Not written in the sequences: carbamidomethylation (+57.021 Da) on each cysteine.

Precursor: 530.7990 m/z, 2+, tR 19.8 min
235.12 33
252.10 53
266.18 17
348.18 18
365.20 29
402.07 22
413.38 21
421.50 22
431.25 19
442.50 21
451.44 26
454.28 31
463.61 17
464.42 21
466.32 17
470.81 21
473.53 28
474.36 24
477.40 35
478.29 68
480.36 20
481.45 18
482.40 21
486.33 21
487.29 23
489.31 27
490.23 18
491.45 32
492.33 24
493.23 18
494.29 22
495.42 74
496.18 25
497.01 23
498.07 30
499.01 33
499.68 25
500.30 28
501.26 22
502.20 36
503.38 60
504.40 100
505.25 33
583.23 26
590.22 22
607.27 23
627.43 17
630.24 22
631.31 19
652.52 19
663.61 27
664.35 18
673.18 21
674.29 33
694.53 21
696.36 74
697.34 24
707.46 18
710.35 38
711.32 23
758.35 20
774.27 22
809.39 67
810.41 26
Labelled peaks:
mz,ion
454.28,y4
583.23,y5
696.36,y6
365.20,b3
478.29,b4
607.27,b5
348.18,b3-NH3
235.12,b2-NH3 or y2-NH3
252.10,b2 or y2
809.39,y7 or b7
697.34,y6 13C
Suggested sequence: NHLLETTPK[Label:13C(6)15N(2)]
How sure: confident, 99%
Other possibilities: n/a
Theoretical neutral mass: 1059.5804 Da
Mass error: +2.9 ppm
Matched intensity: 24%
Bonds covered: 3 of 8
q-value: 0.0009
Organism: Homo sapiens
Order not shown by the fragments: N1-L3, T6-K9

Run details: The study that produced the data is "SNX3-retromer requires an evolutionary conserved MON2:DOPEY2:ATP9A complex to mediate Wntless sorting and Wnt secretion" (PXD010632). The sample originates from Homo sapiens. The study identifies interaction partners of the retromer-associated sorting nexin SNX3 in human cells to understand how SNX3-retromer sorts the Wnt chaperone Wntless. GFP, GFP-SNX3 and GFP-SNX12 expressing RPE-1 cells were SILAC-labelled, immunoisolated with GFP traps, pooled and analysed together in one multiplexed LC-MS/MS dataset. Digestion: trypsin. Fragmentation: CID; instrument: LTQ Orbitrap Velos. Expect fragment mass errors of up to 0.5 m/z.